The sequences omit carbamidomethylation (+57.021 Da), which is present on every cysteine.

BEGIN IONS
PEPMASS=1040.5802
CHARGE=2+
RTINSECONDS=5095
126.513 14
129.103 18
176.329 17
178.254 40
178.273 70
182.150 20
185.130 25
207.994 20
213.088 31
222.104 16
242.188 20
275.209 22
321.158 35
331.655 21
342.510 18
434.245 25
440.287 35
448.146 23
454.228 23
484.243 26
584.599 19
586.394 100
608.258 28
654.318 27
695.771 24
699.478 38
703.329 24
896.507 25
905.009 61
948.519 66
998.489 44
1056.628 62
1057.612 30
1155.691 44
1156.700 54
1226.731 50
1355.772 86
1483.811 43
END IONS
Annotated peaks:
275.21  y2 +KK
586.39  y5 +PTL
699.48  y6 +L
1056.63  y9 +EEV
1155.69  y10 +V
1226.73  y11 +A
1355.77  y12 +E
1483.81  y13 +Q
905.01  y16^2+ +PDL
948.52  y17^2+ +S
185.13  b2 +LA
484.24  b5 +SPD
129.10  y1-H2O
896.51  y16-NH3^2+
213.09  int(PD)
242.19  int(LK)
440.29  int(PTLK)
454.23  int(PDLQ)
1156.70  y10 isotope
Suggested sequence: LASPDLQEAVEEVLPTLKK
Confidence: very high
Modifications: none | Molecular formula: C93H158N22O31 | Calculated mass: 2079.1463 Da | Intensity explained: 62% | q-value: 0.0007 | Protein: Long-chain fatty acid transport protein 2 (Slc27a2, O35488) | Protein positions: 156-174 | Stretches of unproven order: L1-A2, P4-D5, E11-V13, P15-L17

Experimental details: The sample comes from Mus musculus. 80S monosomes isolated; proteins extracted in urea buffer, trypsin digested, desalted on tC18 Sep-Pak; nanoLC (Easy-nLC 1200, PepMap C18 trap and 25 cm analytical column) coupled to Orbitrap Fusion Lumos. Sample details: material: kidney; time: adult; extract: 80S ribosome (monosome) proteins. The digest was prepared with trypsin. Setup: Orbitrap Fusion Lumos, HCD.